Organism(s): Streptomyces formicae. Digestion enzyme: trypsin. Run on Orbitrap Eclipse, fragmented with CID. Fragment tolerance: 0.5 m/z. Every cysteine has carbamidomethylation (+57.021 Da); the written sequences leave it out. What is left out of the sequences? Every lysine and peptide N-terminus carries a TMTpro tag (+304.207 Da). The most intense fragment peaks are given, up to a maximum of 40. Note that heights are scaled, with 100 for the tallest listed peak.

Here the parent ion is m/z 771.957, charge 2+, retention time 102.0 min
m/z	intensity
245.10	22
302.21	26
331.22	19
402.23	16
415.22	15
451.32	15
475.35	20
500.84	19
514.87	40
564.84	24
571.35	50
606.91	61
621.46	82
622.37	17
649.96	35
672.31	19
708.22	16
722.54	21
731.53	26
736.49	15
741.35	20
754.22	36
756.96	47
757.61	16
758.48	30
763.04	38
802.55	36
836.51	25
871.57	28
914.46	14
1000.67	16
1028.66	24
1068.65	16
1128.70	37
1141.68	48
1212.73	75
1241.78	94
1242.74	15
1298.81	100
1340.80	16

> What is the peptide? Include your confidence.
AVLAVIEQIGPE
Estimated probability: 99%
Other candidates: none in contention

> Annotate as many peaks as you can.
245.10 -> y2 | 302.21 -> y3 | 415.22 -> y4 | 475.35 -> b2 | 672.31 -> y6 | 758.48 -> b5 | 763.04 -> precursor-H2O^2+ | 871.57 -> b6 | 1000.67 -> b7 | 1068.65 -> y10 | 1128.70 -> b8 | 1241.78 -> b9 | 1242.74 -> b9 M+1 | 1298.81 -> b10

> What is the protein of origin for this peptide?
Enolase (eno, A0ABY3WSE9), residues 67 to 78.